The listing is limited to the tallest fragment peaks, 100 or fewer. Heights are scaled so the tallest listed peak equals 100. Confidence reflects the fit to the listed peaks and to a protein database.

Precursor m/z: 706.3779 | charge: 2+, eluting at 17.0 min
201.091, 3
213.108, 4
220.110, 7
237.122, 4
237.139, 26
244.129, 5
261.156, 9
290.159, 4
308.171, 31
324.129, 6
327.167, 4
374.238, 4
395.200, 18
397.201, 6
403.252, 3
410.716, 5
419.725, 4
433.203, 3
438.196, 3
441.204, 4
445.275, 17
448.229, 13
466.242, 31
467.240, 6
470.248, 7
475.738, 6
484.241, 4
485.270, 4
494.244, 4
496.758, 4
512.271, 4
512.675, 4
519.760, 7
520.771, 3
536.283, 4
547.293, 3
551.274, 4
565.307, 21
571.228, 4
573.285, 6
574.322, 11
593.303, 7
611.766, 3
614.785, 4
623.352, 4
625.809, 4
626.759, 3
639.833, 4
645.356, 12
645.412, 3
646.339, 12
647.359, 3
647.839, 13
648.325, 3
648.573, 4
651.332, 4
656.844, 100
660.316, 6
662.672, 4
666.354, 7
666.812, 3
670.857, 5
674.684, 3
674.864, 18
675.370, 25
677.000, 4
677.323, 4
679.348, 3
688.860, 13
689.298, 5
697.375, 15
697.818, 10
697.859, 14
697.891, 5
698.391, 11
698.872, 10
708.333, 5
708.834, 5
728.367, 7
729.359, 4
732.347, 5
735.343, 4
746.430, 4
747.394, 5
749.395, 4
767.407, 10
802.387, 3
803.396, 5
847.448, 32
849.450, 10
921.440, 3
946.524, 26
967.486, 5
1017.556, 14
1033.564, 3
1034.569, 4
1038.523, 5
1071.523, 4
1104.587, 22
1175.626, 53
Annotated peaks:
y(13)++: 656.844
y(12): 1175.626
y(8): 847.448
b(5): 466.242
b(3): 308.171
y(9): 946.524
b(2): 237.139
y(11): 1104.587
b(6): 565.307
b(4): 395.200
y(4): 445.275
precursor-H2O++: 697.375
precursor-NH3++: 697.859
y(10): 1017.556
b(5)-H2O: 448.229
y(13)-H2O++: 647.839
y(6): 645.356
y(5): 574.322
b(8): 767.407
y(2): 261.156
b(7): 666.354
b(11)++: 519.760
b(10): 967.486
y(2)-NH3: 244.129
b(11): 1038.523
b(9)-H2O++: 410.716
y(3): 374.238
b(9)++: 419.725
b(8)-H2O: 749.395
b(3)-H2O: 290.159
b(10)++: 484.241
y(13)-NH3++: 648.325
b(6)-H2O: 547.293
ID: VHASAVTTAEALNK [near certain]
Elemental formula: C60H102N18O21; Matched intensity: 60%; Backbone bonds with an ion: 12 of 13; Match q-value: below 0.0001; Protein: Glycine dehydrogenase (decarboxylating) (gcvP, A0AAC9D079); Location: 374-387; Order taken from the database: N13-K14

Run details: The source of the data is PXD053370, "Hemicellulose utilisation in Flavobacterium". Source organism: Flavobacterium sp. F52. Sample details: material: whole cells; medium: minimal A medium with glucose. Digestion: trypsin. Instrument for these spectra: Orbitrap Fusion.